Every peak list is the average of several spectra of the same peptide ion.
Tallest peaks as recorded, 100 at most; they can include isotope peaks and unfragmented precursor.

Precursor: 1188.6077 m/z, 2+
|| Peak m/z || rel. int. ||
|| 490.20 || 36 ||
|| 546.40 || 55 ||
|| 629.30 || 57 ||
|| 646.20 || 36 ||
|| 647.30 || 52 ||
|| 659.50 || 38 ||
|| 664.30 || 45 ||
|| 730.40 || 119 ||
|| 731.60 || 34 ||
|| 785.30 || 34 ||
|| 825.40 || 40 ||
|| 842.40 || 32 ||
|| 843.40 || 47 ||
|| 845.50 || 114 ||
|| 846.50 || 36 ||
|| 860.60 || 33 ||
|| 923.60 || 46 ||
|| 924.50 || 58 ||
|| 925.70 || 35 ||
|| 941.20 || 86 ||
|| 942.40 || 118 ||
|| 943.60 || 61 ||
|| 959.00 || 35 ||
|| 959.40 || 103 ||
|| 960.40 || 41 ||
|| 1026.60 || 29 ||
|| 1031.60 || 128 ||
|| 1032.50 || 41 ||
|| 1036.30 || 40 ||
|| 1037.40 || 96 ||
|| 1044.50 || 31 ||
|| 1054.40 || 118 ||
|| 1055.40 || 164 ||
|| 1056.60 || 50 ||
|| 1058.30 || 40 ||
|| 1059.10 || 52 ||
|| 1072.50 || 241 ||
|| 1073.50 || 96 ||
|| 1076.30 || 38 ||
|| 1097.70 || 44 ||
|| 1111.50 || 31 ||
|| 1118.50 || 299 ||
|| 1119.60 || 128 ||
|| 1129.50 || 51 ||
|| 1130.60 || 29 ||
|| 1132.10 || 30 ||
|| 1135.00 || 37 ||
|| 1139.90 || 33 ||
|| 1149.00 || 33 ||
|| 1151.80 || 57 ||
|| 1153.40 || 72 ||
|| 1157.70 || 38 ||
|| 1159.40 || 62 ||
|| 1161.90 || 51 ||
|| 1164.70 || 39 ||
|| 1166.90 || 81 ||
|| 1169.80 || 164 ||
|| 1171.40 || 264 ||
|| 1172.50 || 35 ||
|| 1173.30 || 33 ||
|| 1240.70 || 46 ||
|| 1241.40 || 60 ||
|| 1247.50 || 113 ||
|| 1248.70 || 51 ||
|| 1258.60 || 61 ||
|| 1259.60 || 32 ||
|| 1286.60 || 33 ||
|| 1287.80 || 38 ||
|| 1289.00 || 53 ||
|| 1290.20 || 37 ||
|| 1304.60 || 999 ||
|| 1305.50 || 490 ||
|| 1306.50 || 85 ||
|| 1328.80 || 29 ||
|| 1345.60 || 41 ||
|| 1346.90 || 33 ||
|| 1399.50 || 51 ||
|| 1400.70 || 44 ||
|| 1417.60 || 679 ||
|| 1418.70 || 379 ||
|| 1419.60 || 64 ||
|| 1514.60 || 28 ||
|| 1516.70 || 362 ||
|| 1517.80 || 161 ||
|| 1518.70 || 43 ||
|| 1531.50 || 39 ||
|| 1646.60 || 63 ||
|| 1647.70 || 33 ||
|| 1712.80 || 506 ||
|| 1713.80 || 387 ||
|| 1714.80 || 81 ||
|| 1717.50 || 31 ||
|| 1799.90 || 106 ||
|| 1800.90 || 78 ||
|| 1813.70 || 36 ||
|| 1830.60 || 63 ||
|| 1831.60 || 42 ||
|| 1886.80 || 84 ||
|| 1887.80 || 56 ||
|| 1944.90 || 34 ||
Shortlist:
1) LFNDSSPVVLGESWDALNAITK (prob. 99%)
Mods: none
Theoretical neutral mass: 2375.2009 Da
Order not shown by the fragments: F2-D4, P7-V8, A16-L17, A19-K22
Peak annotations: 1304.60 is y12 | 1417.60 is y13 | 1712.80 is y16 | 1305.50 is y12 isotope | 1713.80 is y16 isotope | 1418.70 is y13 isotope | 1516.70 is y14 | 1118.50 is y10 | 1072.50 is b10 | 1055.40 is b10-17 | 1517.80 is y14 isotope | 1119.60 is y10 isotope | 1031.60 is y9 | 730.40 is y7 | 942.40 is b9-17 | 1054.40 is b10-18 | 845.50 is y8 | 1247.50 is y11 | 1799.90 is y17 | 959.40 is b9 | 1073.50 is b10 isotope | 1886.80 is y18 | 1800.90 is y17 isotope | 1258.60 is b12 | 943.60 is b9-17 isotope | 1887.80 is y18 isotope | 546.40 is y5 | 647.30 is b6-17 | 1129.50 is b11 | 1248.70 is y11 isotope | 1056.60 is b10-17 isotope | 843.40 is b8-17 | 664.30 is b6 | 1345.60 is b13 | 1032.50 is y9 isotope | 960.40 is b9 isotope | 490.20 is b4 | 646.20 is b6-18 | 1813.70 is b17-17 | 846.50 is y8 isotope | 1944.90 is b18 | 731.60 is y7 isotope | 1286.60 is y12-18 | 1259.60 is b12 isotope | 842.40 is b8-18 | 1044.50 is a10 | 1111.50 is b11-18 | 1132.10 is y21^2 | 1130.60 is b11 isotope | 1514.60 is b14-17

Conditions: Material from Rattus norvegicus was analysed. Fragmentation type: CID. Low-resolution MS/MS; allow 0.5 m/z on fragment masses.